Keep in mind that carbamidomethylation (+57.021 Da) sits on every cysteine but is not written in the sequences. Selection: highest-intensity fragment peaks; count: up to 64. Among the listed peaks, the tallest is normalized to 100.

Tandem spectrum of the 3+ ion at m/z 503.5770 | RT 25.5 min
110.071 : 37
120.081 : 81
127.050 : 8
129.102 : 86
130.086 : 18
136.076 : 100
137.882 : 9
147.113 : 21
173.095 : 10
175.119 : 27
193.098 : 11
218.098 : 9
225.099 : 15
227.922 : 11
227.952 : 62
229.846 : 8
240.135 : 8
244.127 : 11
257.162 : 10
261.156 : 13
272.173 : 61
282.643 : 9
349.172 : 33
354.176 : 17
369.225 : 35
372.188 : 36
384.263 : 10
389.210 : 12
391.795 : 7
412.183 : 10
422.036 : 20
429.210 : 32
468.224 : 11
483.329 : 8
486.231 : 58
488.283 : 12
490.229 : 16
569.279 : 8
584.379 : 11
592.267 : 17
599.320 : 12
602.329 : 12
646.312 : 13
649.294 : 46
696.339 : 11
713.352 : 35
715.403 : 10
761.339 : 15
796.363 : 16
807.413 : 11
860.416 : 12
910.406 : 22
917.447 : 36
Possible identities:
  KGAN(+0.98)GYGFNLHSDK | 0.98
Modified residues: deamidation on N4 | Precursor error: +2.4 ppm | Intensity explained: 64% | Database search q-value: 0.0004 | Measured neutral mass: 1507.709 Da | Residues whose order the peaks leave open: K1-A3, S12-D13
Assignments: {"110.071": "imm. H", "120.081": "b3-H2O^2+", "129.102": "y1-H2O", "130.086": "y1-NH3", "136.076": "imm. Y", "147.113": "y1", "225.099": "internal HS", "240.135": "b3-NH3", "244.127": "y2-H2O", "257.162": "b3", "349.172": "y3", "354.176": "b4-H2O", "372.188": "b4", "412.183": "b5-NH3", "429.210": "b5", "468.224": "y4-H2O", "486.231": "y4", "592.267": "b6", "599.320": "y5", "649.294": "b7", "696.339": "y6-NH3", "713.352": "y6", "796.363": "b8", "860.416": "y7", "910.406": "b9", "917.447": "y8"}

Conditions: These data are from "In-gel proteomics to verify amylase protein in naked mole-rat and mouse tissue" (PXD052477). Species listed for the study: Mus musculus and Heterocephalus glaber. Digestion of the proteins employed trypsin. The instrument was Orbitrap Exploris 480, and the fragmentation method was HCD.